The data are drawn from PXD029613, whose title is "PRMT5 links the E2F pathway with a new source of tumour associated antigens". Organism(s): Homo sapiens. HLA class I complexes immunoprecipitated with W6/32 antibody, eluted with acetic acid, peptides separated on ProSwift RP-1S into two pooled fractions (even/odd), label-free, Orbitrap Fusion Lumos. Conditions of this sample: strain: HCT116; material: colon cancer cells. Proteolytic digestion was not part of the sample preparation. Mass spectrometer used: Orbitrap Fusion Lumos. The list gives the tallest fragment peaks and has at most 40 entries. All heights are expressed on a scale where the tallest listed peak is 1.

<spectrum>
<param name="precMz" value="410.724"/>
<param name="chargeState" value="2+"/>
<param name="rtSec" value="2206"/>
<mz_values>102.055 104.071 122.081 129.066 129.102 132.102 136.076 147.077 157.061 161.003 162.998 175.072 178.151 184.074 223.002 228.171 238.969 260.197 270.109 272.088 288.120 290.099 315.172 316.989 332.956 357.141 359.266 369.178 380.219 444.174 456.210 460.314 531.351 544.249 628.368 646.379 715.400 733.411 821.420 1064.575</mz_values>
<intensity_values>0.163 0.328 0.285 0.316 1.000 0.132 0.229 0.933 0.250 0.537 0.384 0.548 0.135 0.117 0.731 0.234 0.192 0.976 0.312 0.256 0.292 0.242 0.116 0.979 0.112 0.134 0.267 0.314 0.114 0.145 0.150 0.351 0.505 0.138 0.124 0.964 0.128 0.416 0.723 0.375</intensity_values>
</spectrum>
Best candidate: SSDATVKI
Confidence: 99%
Competing matches: n/a
Mods: none; Matched intensity: 48%; Bond coverage: 7 of 7; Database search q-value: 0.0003; From protein: Interleukin enhancer-binding factor 2 (ILF2, Q12905); Location: 168-175; Order taken from the database: none
Assignments: y1+ at 132.102, y2+ at 260.197, y3+ at 359.266, y4+ at 460.314, y5+ at 531.351, y6+ at 646.379, y7+ at 733.411, b2+ at 175.072, b3+ at 290.099, y6-H2O+ at 628.368, y7-H2O+ at 715.400, b2-H2O+ at 157.061, b3-H2O+ at 272.088, b5-H2O+ at 444.174, a2+ at 147.077, internal-VK at 228.171, internal-DAT-H2O at 270.109, internal-DAT at 288.120